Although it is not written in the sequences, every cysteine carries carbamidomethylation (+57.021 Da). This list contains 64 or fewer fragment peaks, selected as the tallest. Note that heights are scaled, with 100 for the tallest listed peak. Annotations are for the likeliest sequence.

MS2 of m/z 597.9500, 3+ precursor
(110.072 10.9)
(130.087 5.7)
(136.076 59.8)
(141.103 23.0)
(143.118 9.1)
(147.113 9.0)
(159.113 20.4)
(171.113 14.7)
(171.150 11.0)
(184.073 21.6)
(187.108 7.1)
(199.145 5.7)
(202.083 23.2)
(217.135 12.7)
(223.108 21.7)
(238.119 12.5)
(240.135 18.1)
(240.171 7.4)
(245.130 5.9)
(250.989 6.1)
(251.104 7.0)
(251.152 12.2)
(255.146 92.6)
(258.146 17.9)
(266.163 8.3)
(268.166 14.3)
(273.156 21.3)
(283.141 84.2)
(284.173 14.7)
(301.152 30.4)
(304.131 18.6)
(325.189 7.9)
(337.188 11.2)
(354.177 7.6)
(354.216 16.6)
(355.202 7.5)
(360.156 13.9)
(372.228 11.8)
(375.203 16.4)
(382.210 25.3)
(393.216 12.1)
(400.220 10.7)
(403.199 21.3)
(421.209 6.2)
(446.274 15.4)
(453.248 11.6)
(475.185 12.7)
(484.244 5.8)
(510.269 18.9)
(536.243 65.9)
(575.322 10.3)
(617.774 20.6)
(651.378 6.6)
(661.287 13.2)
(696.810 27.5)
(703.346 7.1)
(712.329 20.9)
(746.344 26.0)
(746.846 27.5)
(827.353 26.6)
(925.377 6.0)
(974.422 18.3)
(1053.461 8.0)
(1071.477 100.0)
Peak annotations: 147.113 [y1 +K] | 284.173 [y2 +H] | 510.269 [y4 +PE] | 712.329 [y6 +DS] | 827.353 [y7 +D] | 974.422 [y8 +F] | 1071.477 [y9 +P] | 536.243 [y9^2] | 617.774 [y10^2 +Y] | 661.287 [y11^2 +S] | 696.810 [y12^2 +A] | 746.344 [y13^2 +V] | 202.083 [b3 +GGS] | 301.152 [b4 +V] | 400.220 [b5 +V] | 130.087 [y1-NH3] | 266.163 [y2-H2O] | 1053.461 [y9-H2O] | 184.073 [b3-H2O] | 283.141 [b4-H2O] | 382.210 [b5-H2O] | 453.248 [b6-H2O] | 703.346 [b8-H2O] | 273.156 [a4] | 372.228 [a5] | 143.118 [internal-VA-CO] | 159.113 [internal-SV-CO] | 171.113 [internal-VA] | 171.150 [internal-VV-CO] | 187.108 [internal-SV] | 199.145 [internal-VV] | 217.135 [internal-PF-CO] | 223.108 [internal-SY-CO] | 240.135 [internal-VAS-H2O] | 245.130 [internal-PF] | 251.104 [internal-SY] | 258.146 [internal-VAS] | 360.156 [internal-PFD] | 421.209 [internal-VASY] | 475.185 [internal-PFDD] | 110.072 [Imm-H] | 136.076 [Imm-Y] | 746.846 [y13^2 13C]
Suggested sequence: GGSVVASYPFDDSPEHK
Confidence: very likely
Close rivals: none close
PTMs: none; Theoretical neutral mass: 1790.8111 Da; Mass error: +9.5 ppm; Explained intensity: 73%; Source protein: Carboxypeptidase D (CPD, O75976); Position in protein: 258-274; Taxon: Homo sapiens; Precursor neutral mass: 1790.828 Da

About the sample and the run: Sample: Homo sapiens. Fragmentation was carried out by HCD.